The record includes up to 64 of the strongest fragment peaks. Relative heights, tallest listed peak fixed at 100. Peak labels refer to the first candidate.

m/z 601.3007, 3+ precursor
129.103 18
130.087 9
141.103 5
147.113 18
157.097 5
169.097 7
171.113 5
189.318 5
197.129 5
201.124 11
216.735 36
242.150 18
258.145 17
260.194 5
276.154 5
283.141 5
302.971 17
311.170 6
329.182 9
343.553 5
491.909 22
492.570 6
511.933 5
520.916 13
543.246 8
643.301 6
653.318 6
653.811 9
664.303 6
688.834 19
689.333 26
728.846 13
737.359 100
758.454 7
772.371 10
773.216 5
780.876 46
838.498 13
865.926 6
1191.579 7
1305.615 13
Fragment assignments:
y1-H2O 129.103
y1-NH3 130.087
int. PA-CO 141.103
y1 147.113
int. PA 169.097
int. GL 171.113
int. LS 201.124
b3 242.150
y2-H2O 258.145
y2 276.154
int. PAN 283.141
b4-H2O 311.170
b4 329.182
y14+++ 520.916
y11++ 653.318
y12++ 688.834
y12++ iso1 689.333
y13-NH3++ 728.846
y13++ 737.359
y6 758.454
y14++ 780.876
y16++ 865.926
y10 1191.579
y11 1305.615
Likeliest peptide: AGLSPANCQSDRVNLEK [99%]
Formula: C73H124N24O27S | Matched intensity: 70% | Cleavages seen: 9 of 16 | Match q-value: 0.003 | Precursor neutral mass: 1800.880 Da

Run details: Sample from Homo sapiens. Sample conditions: strain: HEK293; material: cells; extract: FLAG immunoprecipitation. Peptides were produced with trypsin as the protease. Setup: Q Exactive HF, HCD.